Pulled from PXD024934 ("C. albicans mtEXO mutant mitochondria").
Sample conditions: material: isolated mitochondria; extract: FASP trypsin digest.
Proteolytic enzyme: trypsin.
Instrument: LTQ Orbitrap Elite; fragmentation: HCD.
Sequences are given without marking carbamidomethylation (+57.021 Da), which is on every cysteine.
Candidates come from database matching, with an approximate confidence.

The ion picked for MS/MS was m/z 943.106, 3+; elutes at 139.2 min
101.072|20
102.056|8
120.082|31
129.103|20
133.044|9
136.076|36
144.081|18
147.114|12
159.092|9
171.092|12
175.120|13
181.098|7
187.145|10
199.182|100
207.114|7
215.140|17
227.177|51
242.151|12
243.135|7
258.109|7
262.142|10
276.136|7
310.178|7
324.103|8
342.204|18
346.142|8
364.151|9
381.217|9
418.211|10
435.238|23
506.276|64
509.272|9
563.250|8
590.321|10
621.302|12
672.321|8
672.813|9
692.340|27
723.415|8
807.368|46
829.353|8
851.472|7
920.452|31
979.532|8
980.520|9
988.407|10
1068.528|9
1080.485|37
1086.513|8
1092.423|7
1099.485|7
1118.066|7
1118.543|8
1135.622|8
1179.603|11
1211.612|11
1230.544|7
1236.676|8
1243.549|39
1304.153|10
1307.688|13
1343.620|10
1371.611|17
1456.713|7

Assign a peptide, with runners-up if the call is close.
LLEN(+0.98)GDKWEQELQYCIDADAPYR (85%)

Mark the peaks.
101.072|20 [imm(Q)]
102.056|8 [imm(E)]
120.082|31 [unknown]
129.103|20 [unknown]
133.044|9 [imm(C(cam))]
136.076|36 [imm(Y)]
144.081|18 [unknown]
147.114|12 [unknown]
159.092|9 [imm(W)]
171.092|12 [unknown]
175.120|13 [y1]
181.098|7 [unknown]
187.145|10 [unknown]
199.182|100 [a2]
207.114|7 [unknown]
215.140|17 [int. LE-CO]
227.177|51 [b2]
242.151|12 [int. LQ]
243.135|7 [int. LE]
258.109|7 [int. EQ]
262.142|10 [unknown]
276.136|7 [unknown]
310.178|7 [unknown]
324.103|8 [int. YC]
342.204|18 [unknown]
346.142|8 [unknown]
364.151|9 [unknown]
381.217|9 [unknown]
418.211|10 [y3-NH3]
435.238|23 [y3]
506.276|64 [y4]
509.272|9 [unknown]
563.250|8 [unknown]
590.321|10 [unknown]
621.302|12 [y5]
672.321|8 [unknown]
672.813|9 [unknown]
692.340|27 [y6]
723.415|8 [unknown]
807.368|46 [y7]
829.353|8 [unknown]
851.472|7 [unknown]
920.452|31 [y8]
979.532|8 [unknown]
980.520|9 [unknown]
988.407|10 [unknown]
1068.528|9 [unknown]
1080.485|37 [y9]
1086.513|8 [b9]
1092.423|7 [unknown]
1099.485|7 [unknown]
1118.066|7 [unknown]
1118.543|8 [unknown]
1135.622|8 [unknown]
1179.603|11 [unknown]
1211.612|11 [unknown]
1230.544|7 [unknown]
1236.676|8 [unknown]
1243.549|39 [y10]
1304.153|10 [unknown]
1307.688|13 [unknown]
1343.620|10 [b11]
1371.611|17 [y11]
1456.713|7 [b12]